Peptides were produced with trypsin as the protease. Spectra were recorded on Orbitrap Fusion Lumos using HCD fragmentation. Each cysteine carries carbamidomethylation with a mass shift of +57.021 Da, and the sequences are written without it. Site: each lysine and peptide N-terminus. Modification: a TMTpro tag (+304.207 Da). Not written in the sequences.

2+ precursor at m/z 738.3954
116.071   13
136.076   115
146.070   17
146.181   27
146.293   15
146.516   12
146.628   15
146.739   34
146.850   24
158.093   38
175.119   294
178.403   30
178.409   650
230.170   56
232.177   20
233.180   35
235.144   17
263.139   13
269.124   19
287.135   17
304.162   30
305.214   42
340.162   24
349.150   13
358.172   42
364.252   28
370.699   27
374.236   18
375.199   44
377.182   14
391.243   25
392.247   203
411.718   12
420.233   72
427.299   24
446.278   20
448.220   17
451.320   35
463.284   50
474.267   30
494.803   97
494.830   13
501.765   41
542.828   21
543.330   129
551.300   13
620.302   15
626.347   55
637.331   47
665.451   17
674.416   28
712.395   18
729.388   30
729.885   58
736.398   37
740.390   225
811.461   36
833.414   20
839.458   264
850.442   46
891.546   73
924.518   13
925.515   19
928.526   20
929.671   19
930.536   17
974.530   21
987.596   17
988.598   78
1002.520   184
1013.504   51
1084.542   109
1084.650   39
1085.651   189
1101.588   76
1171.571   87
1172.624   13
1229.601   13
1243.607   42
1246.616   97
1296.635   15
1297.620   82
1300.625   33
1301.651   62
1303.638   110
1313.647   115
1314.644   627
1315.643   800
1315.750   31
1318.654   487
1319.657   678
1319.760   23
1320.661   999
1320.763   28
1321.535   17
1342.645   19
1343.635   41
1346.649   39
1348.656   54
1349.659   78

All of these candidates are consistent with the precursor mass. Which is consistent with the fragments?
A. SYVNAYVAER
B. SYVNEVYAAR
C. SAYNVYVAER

The answer is C. Ion matches (b and y): 12 for A, 4 for B and 17 for C.

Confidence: 99%
Assignments:
immonium Y	136.076
y1-NH3	158.093
y1	175.119
y2-NH3	287.135
y2	304.162
whole tag	305.214
int(AYN)	349.150
y3-NH3	358.172
a1	364.252
y3	375.199
int(YNV)	377.182
b1	392.247
int(AYNV)	448.220
b2	463.284
y4	474.267
y5-NH3	620.302
b3	626.347
y5	637.331
a4	712.395
parent-H2O^2+	729.388
parent-NH3^2+	729.885
y6	736.398
b4	740.390
a5	811.461
y7-NH3	833.414
b5	839.458
y7	850.442
a6	974.530
b6	1002.520
y8	1013.504
y9	1084.542
b7	1101.588
b8	1172.624